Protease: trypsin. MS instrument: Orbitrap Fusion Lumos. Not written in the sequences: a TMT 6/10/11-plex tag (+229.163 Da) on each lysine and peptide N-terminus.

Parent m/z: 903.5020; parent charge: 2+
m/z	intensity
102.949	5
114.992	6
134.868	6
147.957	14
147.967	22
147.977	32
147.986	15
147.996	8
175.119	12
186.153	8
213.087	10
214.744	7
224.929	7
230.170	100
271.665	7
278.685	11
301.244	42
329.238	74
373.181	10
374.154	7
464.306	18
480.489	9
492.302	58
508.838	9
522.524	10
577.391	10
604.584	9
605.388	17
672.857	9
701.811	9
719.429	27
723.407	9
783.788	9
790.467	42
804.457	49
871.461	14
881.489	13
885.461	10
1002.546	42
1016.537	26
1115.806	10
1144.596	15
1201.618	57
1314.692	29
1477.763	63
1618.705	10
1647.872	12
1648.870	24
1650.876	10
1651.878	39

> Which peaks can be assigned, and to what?
175.119: y1 +R
804.457: y8
1016.537: y10 +PD
1144.596: y12 +GA
1201.618: y13 +G
1314.692: y14 +I
1477.763: y15 +Y
329.238: b1 +V
492.302: b2 +Y
605.388: b3 +I
719.429: b5 +GG
790.467: b6 +A
1002.546: b8 +PD
373.181: y4-17
301.244: a1
464.306: a2
577.391: a3
213.087: internal-PD
230.170: whole tag

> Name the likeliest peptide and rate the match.
VYIGGAPDVTTLTGGR [0.99]